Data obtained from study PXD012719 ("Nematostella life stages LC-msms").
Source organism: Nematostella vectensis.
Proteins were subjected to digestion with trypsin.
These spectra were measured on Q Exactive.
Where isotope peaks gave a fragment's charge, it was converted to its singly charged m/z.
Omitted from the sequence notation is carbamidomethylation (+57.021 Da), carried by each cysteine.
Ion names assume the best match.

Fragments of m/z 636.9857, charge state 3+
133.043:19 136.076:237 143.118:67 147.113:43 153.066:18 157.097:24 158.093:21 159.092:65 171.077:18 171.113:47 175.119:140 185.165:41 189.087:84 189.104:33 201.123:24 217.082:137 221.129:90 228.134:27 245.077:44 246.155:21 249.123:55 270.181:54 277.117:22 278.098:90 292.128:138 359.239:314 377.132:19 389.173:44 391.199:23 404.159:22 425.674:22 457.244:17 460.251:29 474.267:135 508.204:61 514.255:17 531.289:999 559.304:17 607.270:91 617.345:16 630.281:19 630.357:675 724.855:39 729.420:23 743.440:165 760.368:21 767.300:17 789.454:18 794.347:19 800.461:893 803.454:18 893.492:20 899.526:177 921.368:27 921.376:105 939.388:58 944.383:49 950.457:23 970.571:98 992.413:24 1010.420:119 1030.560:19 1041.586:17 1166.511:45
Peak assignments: [(175.12, "y1 +R"), (246.16, "y2 +A"), (359.24, "y3 +I"), (474.27, "y4 +D"), (531.29, "y5 +G"), (630.36, "y6 +V"), (743.44, "y7 +L"), (800.46, "y8 +G"), (899.53, "y9 +V"), (970.57, "y10 +A"), (217.08, "b2 +SE"), (508.20, "b4 +YQ"), (607.27, "b5 +V"), (767.30, "b6 +C"), (939.39, "b8 +TA"), (1010.42, "b9 +A"), (1166.51, "b11 +VG"), (158.09, "y1-17"), (457.24, "y4-17"), (514.26, "y5-17"), (921.38, "b8-18"), (992.41, "b9-18"), (189.09, "a2"), (143.12, "int(AV-28)"), (157.10, "int(VG)"), (171.11, "int(AV)"), (228.13, "int(QV)"), (270.18, "int(VGL)"), (292.13, "int(YQ)"), (391.20, "int(YQV)"), (404.16, "int(CTAA)"), (133.04, "immonium C(cam)"), (136.08, "immonium Y")]
Possible sequences:
#1 SEYQVCTAAVGLVGDIAR - 99%
Modifications: only the fixed ones | Chemical formula: C81H133N23O28S | Theoretical neutral mass: 1907.9411 Da | Error: -3.1 ppm | Backbone bonds with an ion: 14 of 17 | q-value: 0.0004 | Protein: Importin N-terminal domain-containing protein (NEMVEDRAFT_v1g182805, A7RWP4) | Protein positions: 662-679 | Species: Nematostella vectensis | Measured neutral mass: 1907.935 Da | Residues the ladder does not order: S1-E2, Y3-Q4, T7-A8